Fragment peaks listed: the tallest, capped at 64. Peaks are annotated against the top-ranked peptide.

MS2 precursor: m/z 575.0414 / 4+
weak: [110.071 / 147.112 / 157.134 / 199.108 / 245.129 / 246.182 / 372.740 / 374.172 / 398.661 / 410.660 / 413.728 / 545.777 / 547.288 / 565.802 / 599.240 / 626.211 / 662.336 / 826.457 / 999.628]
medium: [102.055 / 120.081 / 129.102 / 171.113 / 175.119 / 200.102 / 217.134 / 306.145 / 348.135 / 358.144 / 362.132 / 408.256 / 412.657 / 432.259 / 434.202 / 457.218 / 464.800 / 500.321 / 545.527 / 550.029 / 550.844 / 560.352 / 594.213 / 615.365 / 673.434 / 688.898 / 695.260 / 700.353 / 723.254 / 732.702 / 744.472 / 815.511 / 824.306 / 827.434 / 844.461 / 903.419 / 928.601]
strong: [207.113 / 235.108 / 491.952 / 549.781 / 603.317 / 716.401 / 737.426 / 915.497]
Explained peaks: y1 +R 175.119; y3 +KE 432.259; y4 +K 560.352; y5 +I 673.434; y6 +A 744.472; y6^2+ 372.740; y7 +A 815.511; y7^2+ 408.256; y8 +I 928.601; y8^2+ 464.800; y9 +A 999.628; y9^2+ 500.321; y10^2+ +T 550.844; y11^2+ +E 615.365; y12^2+ +F 688.898; y13^2+ +P 737.426; y13^3+ 491.952; y18^3+ 700.353; y19^3+ +P 732.702; y19^4+ 549.781; b2 +TP 199.108; b6 695.260; b6^2+ 348.135; b7 +E 824.306; b7^2+ 412.657; b10^2+ +PFE 599.240; a2 171.113; internal EPF 374.172; internal PDEDH 594.213; internal PDEDHE 723.254; Imm-E 102.055; Imm-H 110.071; Imm-F 120.081; y19^4+ isotope 550.029
Top hit: TPDEDHEPFETAIAAIKKER
Estimated confidence: 99%
PTMs: none | Chemical formula: C100H157N27O35 | Mass error: +1.3 ppm | Backbone bonds with an ion: 15 of 19 | Taxon: Akkermansia muciniphila | Order not fixed by the main ion series: D3-H6, K18-E19
Probable co-eluting peptide: SFAQLPMEVK, charge 2, m/z 575.30; its peaks: y1 147.112; b2 235.108; y2 246.182; b3 306.145; b4 434.202; b5 547.288; y5 603.317; y6 716.401; y7 844.461; y8 915.497

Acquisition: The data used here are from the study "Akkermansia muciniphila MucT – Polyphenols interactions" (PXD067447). The biological material was derived from Akkermansia muciniphila ATCC BAA-835. The peptides result from digestion with trypsin. The spectra come from Orbitrap Exploris 480, and fragmentation was by HCD.